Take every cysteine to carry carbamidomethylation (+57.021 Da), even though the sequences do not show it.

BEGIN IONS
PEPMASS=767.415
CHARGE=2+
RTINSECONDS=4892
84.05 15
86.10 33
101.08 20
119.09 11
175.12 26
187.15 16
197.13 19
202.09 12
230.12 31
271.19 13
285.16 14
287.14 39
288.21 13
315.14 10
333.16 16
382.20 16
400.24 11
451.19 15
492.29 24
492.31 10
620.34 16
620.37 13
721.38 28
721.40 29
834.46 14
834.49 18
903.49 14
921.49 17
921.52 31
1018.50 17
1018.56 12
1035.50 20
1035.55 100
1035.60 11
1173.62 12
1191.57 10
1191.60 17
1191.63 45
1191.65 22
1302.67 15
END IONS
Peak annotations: y1 +R at 175.12 | y2 +I at 288.21 | y4 +GF at 492.29 | y5 +Q at 620.34 | y6 +T at 721.40 | y7 +L at 834.49 | y8 +S at 921.52 | y9 +N at 1035.55 | y11 +GV at 1191.65 | y8-H2O at 903.49 | y9-NH3 at 1018.56 | y11-H2O at 1173.62 | y12-NH3 at 1302.67 | b2-H2O at 197.13 | b4-H2O at 382.20 | NS internal at 202.09 | TQ internal at 230.12 | QGV internal at 285.16 | TQG internal at 287.14 | QGF internal at 333.16
Hits: {"ITQGVNSLTQGFIR": 0.99}
Molecular formula: C67H112N20O21 | Monoisotopic mass: 1532.8311 Da | Intensity explained: 58% | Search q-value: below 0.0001

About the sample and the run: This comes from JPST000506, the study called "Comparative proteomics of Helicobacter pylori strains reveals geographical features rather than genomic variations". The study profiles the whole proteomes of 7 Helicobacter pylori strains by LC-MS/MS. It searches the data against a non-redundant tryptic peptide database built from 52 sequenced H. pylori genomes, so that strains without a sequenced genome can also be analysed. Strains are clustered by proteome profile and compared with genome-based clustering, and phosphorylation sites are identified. Sample conditions: organism: Helicobacter pylori. The proteins underwent trypsin digestion.